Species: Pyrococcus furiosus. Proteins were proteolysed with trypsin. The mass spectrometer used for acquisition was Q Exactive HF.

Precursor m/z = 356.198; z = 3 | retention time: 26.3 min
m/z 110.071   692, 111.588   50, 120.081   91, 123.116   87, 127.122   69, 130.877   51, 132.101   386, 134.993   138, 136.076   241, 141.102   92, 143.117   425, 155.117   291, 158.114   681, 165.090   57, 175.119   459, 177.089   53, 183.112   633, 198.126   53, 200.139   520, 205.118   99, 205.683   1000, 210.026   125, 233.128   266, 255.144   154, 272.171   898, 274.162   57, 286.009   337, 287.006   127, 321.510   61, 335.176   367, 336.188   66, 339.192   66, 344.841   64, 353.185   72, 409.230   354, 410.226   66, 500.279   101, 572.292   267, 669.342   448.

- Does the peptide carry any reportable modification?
  None to report.

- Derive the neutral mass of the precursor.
  It comes to 1065.572 Da, via (m/z − 1.00728) × 3.

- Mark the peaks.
  y1 +R = 175.119 | y2 +P = 272.171 | y3 +H = 409.230 | y3^2 = 205.118 | y4 +Y = 572.292 | y5 +P = 669.342 | y5^2 = 335.176 | y2-NH3 = 255.144 | a2 = 200.139 | immonium H = 110.071 | immonium Y = 136.076

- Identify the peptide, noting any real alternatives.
  - NLGLPYHPR [0.99]